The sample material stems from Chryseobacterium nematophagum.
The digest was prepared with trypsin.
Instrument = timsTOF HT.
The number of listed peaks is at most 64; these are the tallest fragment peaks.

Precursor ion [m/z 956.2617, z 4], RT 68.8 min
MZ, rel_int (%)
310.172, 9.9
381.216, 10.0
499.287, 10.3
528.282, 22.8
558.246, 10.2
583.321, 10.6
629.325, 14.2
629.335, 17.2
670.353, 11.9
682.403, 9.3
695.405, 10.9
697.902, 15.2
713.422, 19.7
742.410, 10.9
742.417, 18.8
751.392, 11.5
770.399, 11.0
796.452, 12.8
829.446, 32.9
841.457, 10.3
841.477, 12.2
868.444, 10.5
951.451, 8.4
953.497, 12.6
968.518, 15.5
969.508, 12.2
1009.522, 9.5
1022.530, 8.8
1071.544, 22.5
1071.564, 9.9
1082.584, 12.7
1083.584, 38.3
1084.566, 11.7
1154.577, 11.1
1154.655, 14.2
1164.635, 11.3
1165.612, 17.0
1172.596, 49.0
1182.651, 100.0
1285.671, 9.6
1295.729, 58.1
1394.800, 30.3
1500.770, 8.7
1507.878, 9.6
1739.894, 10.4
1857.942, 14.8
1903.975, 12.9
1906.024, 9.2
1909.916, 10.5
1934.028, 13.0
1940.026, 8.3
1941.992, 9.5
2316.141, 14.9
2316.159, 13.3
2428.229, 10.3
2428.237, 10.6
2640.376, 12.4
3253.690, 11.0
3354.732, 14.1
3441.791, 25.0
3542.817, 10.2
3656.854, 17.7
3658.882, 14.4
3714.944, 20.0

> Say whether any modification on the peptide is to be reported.
Modifications to report: none.

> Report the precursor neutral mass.
3821.018 Da, obtained as 4 × (m/z − 1.00728).

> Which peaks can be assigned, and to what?
310.172 [y2], 381.216 [y3], 528.282 [y4], 629.325 [y5], 742.410 [y6], 829.446 [y7], 1071.544 [y9], 1172.596 [y10], 1285.671 [y11], 1500.770 [y13], 2428.237 [y22], 2640.376 [y24], 499.287 [b5], 713.422 [b7], 841.477 [b8], 1083.584 [b10], 1182.651 [b11], 1295.729 [b12], 1394.800 [b13], 1507.878 [b14], 3441.791 [b32], 1154.577 [y10-H2O], 1739.894 [y16-H2O], 1940.026 [y18-H2O], 695.405 [b7-H2O], 1164.635 [b11-H2O], 1165.612 [b11-NH3], 1934.028 [b18-H2O], 3658.882 [b34-NH3], 1154.655 [a11]

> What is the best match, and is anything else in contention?
TIGNITLQQNVIVLNDQSIASVSQITNQSLTFAYK
Match confidence: very high, 99%